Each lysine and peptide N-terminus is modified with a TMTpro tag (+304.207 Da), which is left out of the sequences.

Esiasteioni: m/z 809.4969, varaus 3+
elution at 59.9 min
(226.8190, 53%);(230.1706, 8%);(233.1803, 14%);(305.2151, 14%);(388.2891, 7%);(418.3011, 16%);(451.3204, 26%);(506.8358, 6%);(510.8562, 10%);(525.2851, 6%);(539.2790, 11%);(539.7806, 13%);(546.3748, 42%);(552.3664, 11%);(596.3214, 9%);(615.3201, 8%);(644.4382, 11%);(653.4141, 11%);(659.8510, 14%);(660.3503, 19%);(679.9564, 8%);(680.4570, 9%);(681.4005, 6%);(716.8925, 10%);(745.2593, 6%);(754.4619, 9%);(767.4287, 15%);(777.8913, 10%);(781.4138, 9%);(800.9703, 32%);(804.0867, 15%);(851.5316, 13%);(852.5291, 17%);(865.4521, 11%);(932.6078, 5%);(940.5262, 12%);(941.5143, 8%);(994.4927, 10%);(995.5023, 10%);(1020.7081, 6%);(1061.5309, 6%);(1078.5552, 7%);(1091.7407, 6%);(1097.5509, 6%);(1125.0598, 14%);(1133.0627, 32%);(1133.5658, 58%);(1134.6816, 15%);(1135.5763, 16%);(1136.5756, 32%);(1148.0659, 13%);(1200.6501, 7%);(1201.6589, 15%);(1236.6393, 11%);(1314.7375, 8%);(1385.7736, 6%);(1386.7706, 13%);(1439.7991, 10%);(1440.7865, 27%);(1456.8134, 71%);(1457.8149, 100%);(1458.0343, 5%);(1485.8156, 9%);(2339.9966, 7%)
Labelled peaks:
451.32: y1+
552.37: y2+
653.41: y3+
754.46: y4+
940.53: y6+
1020.71: b4+
510.86: b4++
1091.74: b5+
546.37: b5++
644.44: b7++
679.96: b8++
305.22: tag ion
680.46: b8++ isotope
Plausible peptides:
1) GKILAPVAQGETTTK (99%)
Modifications: only the fixed ones
Elemental formula: C90[13C]21H191N21[15N]6O31
Backbone bonds with an ion: 9 of 14
Taxon: Bdellovibrio bacteriovorus
Measured neutral mass: 2425.469 Da
Stretches of unproven order: G1-L4, P6-V7, G10-E11

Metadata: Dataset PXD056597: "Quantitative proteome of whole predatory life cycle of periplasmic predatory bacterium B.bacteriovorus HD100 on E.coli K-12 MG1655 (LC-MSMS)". organism=Bdellovibrio bacteriovorus HD100. Recorded for this sample: strain: HD100 and K-12 MG1655; material: cell pellet; genotype: wild type; medium: Ca/HEPES buffer. Proteolytic enzyme: trypsin. Measured on Orbitrap Fusion Lumos.